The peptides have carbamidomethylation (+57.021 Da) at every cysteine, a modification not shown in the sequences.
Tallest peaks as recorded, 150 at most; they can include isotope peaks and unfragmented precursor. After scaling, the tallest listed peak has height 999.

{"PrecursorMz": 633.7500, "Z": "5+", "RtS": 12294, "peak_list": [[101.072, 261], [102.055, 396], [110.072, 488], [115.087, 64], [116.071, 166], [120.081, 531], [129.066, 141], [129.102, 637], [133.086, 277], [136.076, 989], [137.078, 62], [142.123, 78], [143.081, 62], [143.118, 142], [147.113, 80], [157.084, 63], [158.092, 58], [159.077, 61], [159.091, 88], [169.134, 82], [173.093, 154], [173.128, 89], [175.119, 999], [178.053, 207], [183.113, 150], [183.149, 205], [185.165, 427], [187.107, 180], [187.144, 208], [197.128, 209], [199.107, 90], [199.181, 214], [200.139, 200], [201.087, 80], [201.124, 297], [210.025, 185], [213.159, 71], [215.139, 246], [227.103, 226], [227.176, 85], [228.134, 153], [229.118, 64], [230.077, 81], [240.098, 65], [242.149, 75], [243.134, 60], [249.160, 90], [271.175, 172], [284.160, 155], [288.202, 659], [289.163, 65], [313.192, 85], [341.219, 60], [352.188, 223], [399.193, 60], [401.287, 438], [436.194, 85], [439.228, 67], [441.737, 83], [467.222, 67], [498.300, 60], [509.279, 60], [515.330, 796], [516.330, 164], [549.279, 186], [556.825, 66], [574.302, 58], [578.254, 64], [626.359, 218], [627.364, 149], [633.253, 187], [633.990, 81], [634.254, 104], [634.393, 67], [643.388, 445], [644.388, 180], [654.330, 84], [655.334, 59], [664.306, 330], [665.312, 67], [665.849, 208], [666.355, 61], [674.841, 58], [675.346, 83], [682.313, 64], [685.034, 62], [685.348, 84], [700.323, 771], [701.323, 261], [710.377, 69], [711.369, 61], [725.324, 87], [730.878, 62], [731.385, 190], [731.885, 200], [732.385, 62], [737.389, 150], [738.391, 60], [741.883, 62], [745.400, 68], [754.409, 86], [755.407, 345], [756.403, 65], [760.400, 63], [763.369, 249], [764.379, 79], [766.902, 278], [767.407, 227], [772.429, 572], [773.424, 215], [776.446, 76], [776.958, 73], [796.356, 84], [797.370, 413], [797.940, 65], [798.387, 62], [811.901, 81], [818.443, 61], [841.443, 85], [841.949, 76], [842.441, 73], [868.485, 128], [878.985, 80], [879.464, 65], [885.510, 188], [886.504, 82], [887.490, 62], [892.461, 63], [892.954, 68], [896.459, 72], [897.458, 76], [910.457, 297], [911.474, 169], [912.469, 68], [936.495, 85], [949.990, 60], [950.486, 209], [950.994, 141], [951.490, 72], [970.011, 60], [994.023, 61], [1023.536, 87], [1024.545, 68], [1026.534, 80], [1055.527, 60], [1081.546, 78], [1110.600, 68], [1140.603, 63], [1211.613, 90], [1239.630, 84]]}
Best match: AELRDDPIISTHLAKLYDNLLEQNLIR as its M+1 isotope - 90%
Calculated mass: 3162.7037 Da
Explained intensity: 56%
Bonds covered: 18 of 26
Protein match: 26S proteasome non-ATPase regulatory subunit 11 (PSMD11, O00231)
Precursor neutral mass: 3163.714 Da (M+1 peak)
Residues whose order the peaks leave open: A1-E2, L3-D6, S10-T11, K15-L16, Y17-D18, N19-L20
Identified fragments:
mz,ion
101.072,Imm-Q
102.055,Imm-E
110.072,Imm-H
136.076,Imm-Y
137.078,Imm-Y 13C
158.092,y(1)-NH3
173.093,a(2)
173.128,internal IS-CO
175.119,y(1)
183.113,internal IS-H2O
199.181,internal II-CO
200.139,internal AK
201.087,b(2)
201.124,internal IS
215.139,internal EL-CO
227.176,internal II
228.134,internal NL
230.077,internal DN
243.134,internal EL
271.175,y(2)-NH3
288.202,y(2)
341.219,internal NLL
399.193,b(7)²⁺
401.287,y(3)
439.228,internal ISTH
498.300,y(4)-NH3
515.330,y(4)
516.330,y(4) 13C
556.825,y(9)²⁺
626.359,y(5)-NH3
627.364,y(5)-NH3 13C
643.388,y(5)
644.388,y(5) 13C
665.849,b(12)-H2O²⁺
666.355,b(12)-H2O²⁺ 13C
674.841,b(12)²⁺
675.346,b(12)²⁺ 13C
682.313,b(6)-H2O
700.323,b(6)
701.323,b(6) 13C
731.385,b(13)²⁺
731.885,b(13)²⁺ 13C
732.385,b(13)²⁺ 13C2
754.409,y(6)-H2O
755.407,y(6)-NH3
760.400,b(20)³⁺
766.902,b(14)²⁺
767.407,b(14)²⁺ 13C
772.429,y(6)
797.370,b(7)
868.485,y(7)-NH3
878.985,b(16)-NH3²⁺
885.510,y(7)
887.490,b(16)²⁺
892.461,b(8)-H2O
910.457,b(8)
1023.536,b(9)
1024.545,b(9) 13C
1026.534,b(18)²⁺
1211.613,b(11)

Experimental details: The sample was obtained from Homo sapiens. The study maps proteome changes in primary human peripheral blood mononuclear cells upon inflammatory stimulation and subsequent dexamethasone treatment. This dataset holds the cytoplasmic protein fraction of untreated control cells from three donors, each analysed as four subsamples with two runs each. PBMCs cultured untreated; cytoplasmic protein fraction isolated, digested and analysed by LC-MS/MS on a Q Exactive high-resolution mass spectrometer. Sample details: material: peripheral blood mononuclear cells; treatment: untreated control; extract: cytoplasmic proteins; method: LC-MS/MS, Q Exactive. Proteins were proteolysed with trypsin. Peptide fragmentation: HCD.